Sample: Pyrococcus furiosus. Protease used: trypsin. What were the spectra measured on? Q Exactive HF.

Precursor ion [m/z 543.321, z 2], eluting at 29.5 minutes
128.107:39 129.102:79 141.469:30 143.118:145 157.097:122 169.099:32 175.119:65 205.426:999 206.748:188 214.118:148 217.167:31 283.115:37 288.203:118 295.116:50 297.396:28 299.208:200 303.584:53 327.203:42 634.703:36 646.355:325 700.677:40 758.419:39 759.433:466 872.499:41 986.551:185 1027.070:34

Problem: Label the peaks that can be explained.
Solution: 129.102 a2; 157.097 b2; 175.119 y1; 214.118 b3; 288.203 y2; 299.208 a4; 327.203 b4; 646.355 y5; 759.433 y6

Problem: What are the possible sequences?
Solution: VGGIITQEIR (0.99)

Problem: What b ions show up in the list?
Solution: b2, b3 and b4.

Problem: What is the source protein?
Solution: Nucleoside-triphosphatase THEP1 (PF0501, Q8TH18), residues 34 to 43.

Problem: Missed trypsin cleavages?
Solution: No missed sites.